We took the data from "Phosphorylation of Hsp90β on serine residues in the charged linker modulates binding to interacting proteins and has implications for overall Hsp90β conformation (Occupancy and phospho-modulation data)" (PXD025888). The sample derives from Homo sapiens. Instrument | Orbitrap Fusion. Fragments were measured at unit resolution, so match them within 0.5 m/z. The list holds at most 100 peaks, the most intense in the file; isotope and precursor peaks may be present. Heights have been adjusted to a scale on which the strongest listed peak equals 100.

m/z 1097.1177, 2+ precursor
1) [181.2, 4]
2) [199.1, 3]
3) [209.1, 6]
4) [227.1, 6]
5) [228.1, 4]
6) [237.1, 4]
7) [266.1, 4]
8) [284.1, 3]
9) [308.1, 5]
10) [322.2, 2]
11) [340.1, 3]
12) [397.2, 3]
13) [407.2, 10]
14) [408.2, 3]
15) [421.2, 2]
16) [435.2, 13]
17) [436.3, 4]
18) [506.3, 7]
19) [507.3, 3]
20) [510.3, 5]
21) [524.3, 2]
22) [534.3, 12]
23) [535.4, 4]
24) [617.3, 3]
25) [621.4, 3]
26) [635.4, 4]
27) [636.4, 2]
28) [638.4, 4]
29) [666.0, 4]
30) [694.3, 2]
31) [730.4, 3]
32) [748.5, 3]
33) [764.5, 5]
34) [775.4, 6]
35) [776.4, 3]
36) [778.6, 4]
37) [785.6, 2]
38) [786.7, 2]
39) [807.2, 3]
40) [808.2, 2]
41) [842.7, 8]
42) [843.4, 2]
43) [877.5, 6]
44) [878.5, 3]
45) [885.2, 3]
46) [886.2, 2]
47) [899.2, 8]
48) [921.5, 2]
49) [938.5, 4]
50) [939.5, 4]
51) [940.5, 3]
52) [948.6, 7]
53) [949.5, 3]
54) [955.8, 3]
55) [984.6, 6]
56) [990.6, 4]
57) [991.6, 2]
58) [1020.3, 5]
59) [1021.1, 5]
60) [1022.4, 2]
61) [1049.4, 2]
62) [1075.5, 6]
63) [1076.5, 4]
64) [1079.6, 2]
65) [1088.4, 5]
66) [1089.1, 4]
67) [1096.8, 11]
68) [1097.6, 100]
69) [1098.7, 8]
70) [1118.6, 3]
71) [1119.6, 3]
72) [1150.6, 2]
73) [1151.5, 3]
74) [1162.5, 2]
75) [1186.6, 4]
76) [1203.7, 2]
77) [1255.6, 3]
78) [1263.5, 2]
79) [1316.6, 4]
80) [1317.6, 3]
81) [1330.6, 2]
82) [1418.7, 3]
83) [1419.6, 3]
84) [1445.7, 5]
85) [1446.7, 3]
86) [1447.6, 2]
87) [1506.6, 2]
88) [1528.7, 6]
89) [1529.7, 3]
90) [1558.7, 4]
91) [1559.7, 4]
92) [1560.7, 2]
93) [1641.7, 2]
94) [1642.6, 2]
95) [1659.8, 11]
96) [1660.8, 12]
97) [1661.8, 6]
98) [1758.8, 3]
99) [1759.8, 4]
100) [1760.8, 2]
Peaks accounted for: [(284.1, "y2"), (397.2, "y3"), (510.3, "y4"), (638.4, "y5"), (775.4, "y6"), (938.5, "y7"), (1075.5, "y8"), (1203.7, "y9"), (1316.6, "y10"), (1445.7, "y11"), (1558.7, "y12"), (1659.8, "y13"), (1758.8, "y14"), (948.6, "y15(2+)"), (227.1, "b2"), (435.2, "b4"), (534.3, "b5"), (635.4, "b6"), (748.5, "b7"), (877.5, "b8"), (990.6, "b9"), (1118.6, "b10"), (1255.6, "b11"), (1418.7, "b12"), (778.6, "b13(2+)"), (1020.3, "b17(2+)"), (621.4, "y5-NH3"), (921.5, "y7-NH3"), (1186.6, "y9-NH3"), (209.1, "b2-H2O"), (617.3, "b6-H2O"), (730.4, "b7-H2O"), (199.1, "a2"), (407.2, "a4"), (506.3, "a5"), (1088.4, "precursor-H2O(2+)"), (436.3, "b4 isotope"), (535.4, "b5 isotope"), (636.4, "b6 isotope"), (776.4, "y6 isotope"), (878.5, "b8 isotope"), (991.6, "b9 isotope"), (1076.5, "y8 isotope"), (1317.6, "y10 isotope"), (1419.6, "b12 isotope"), (1446.7, "y11 isotope"), (1559.7, "y12 isotope"), (1660.8, "y13 isotope")]
Sequences that fit:
1) LLAHVTLELQHYHQLLEK[+8.0142] | 99%
PTMs: a heavy SILAC label on K18
Elemental formula: C95[13C]6H161N25[15N]2O27
Calculated mass: 2192.2197 Da
Bond coverage: 16 of 17
Protein: Methionine--tRNA ligase, cytoplasmic (MARS1, P56192)
Location: 681-698
Measured neutral mass: 2192.221 Da